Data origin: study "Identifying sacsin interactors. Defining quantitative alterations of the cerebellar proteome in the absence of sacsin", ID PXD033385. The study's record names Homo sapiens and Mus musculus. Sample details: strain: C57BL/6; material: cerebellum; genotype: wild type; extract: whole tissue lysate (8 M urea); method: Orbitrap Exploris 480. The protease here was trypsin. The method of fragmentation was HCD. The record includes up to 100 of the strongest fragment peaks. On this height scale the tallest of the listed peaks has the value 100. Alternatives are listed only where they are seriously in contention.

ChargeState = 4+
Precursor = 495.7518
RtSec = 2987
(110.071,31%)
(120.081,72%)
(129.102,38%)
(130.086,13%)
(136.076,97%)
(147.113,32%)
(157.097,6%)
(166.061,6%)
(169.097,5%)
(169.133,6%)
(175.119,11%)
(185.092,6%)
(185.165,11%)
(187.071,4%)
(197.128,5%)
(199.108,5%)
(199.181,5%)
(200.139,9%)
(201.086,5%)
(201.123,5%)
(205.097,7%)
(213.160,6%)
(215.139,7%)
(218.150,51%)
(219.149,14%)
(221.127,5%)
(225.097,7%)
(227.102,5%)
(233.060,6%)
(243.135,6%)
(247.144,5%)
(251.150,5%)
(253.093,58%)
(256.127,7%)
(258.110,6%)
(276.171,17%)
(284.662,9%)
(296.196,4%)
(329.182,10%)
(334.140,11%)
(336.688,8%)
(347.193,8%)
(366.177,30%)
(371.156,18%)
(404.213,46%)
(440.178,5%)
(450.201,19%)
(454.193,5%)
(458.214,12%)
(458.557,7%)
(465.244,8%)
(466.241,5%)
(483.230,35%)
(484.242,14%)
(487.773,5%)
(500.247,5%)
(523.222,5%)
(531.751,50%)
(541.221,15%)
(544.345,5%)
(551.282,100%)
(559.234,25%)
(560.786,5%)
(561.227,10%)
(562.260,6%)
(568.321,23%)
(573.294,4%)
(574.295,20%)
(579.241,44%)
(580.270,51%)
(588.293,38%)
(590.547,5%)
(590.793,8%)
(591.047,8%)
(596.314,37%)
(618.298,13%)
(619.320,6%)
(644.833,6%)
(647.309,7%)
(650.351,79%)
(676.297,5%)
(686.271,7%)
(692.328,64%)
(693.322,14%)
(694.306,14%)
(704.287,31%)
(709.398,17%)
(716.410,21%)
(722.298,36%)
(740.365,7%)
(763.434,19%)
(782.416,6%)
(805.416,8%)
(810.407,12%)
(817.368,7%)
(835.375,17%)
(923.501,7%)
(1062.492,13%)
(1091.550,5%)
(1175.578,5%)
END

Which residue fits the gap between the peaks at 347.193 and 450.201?
Gap: 103.008 | Match: cysteine (C) | Residue mass: 103.009

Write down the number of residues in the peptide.
Residue count: 17.

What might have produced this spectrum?
DHIVDPRDNILIECEAK
Certainty: secure, 99%

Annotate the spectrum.
  110.071 immonium H
  129.102 y1-18
  130.086 y1-17
  147.113 y1
  200.139 y2-18
  201.123 y2-17
  218.150 y2
  225.097 a2
  253.093 b2
  329.182 y3-18
  347.193 y3
  366.177 b3
  450.201 y4
  465.244 b4
  483.230 int PRDN
  531.751 b9(2+)
  562.260 b5-18
  579.241 y5
  580.270 b5
  588.293 b10(2+)
  596.314 int PRDNI
  644.833 b11(2+)
  692.328 y6
  709.398 int PRDNIL
  805.416 y7
  1062.492 b9
  1175.578 b10

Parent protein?
Neurofascin (NFASC, O94856, Homo sapiens), residues 50 to 66 (shared; other genes: 1).

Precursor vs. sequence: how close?
That is an error of -0.1 ppm, since the calculated m/z is 495.7518.

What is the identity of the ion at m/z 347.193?
The peak at m/z 347.193 is y3: the last 3 residues (EAK), charge 1+.